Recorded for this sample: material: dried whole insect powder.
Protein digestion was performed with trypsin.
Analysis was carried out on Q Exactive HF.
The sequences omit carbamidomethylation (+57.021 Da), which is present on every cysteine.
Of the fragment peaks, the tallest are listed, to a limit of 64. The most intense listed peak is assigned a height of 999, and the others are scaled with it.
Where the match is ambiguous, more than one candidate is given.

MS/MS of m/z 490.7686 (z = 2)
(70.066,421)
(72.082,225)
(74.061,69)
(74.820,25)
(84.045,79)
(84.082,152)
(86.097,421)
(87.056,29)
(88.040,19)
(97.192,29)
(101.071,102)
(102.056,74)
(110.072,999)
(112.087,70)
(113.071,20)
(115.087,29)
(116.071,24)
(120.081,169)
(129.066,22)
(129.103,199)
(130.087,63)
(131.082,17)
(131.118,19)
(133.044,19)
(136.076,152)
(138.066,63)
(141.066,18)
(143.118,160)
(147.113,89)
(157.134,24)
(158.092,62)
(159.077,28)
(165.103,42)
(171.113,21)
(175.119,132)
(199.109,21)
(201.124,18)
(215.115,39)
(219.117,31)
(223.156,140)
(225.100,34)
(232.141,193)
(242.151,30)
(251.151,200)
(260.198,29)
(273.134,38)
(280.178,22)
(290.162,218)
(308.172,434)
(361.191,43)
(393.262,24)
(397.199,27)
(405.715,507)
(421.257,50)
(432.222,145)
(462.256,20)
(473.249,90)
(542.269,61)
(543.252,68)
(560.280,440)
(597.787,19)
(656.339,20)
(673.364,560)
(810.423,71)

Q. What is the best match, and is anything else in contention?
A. GLHLQAEGR - confident

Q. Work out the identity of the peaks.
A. imm. E-H2O at 84.045, imm. L/I at 86.097, imm. Q at 101.071, imm. E at 102.056, imm. H at 110.072, imm. R-NH3 at 112.087, a2 at 143.118, y1-NH3 at 158.092, b2 at 171.113, y1 at 175.119, y2-NH3 at 215.115, internal-LH-CO at 223.156, y2 at 232.141, internal-LQ at 242.151, internal-LH at 251.151, a3 at 280.178, b3-H2O at 290.162, b3 at 308.172, a4 at 393.262, y7-NH3^2 at 397.199, y7^2 at 405.715, b4 at 421.257, y4 at 432.222, y8^2 at 462.256, y5-H2O at 542.269, y5-NH3 at 543.252, y5 at 560.280, y6-NH3 at 656.339, y6 at 673.364, y7 at 810.423

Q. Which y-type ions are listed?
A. y1, y2, y4, y5, y6, y7 and y8.

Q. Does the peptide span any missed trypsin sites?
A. It has none.

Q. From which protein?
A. Apolipophorins (Q9U943, Locusta migratoria), residues 1581 to 1589.

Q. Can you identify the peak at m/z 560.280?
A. The peak at m/z 560.280 is the ion y5, which here means the last 5 residues (QAEGR), charge 1+.